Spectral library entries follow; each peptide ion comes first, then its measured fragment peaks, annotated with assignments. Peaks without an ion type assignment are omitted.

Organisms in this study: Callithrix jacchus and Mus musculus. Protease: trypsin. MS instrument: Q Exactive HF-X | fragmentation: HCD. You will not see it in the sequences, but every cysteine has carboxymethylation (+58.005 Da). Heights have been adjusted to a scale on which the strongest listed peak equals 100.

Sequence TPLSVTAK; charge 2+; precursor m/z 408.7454
60.045 4 S immonium
70.066 46 P immonium
72.081 49 V immonium
74.060 18 a1
84.081 37 K-NH3 immonium
86.097 100 L/I immonium
129.102 32 y1-H2O
130.086 14 y1-NH3
145.097 3 int(TA-CO)
147.112 28 y1
155.081 3 int(TA-H2O)
169.098 4 int(SV-H2O)
171.113 14 a2
173.091 4 int(TA)
183.150 8 int(PL-CO)
187.108 6 int(SV)
199.106 8 b2
200.140 5 y2-H2O
201.123 5 y2-NH3
211.144 3 int(PL)
294.181 6 b3-H2O
319.196 3 y3
358.222 7 y7²⁺
505.301 7 y5
618.382 5 y6
Probability: 98%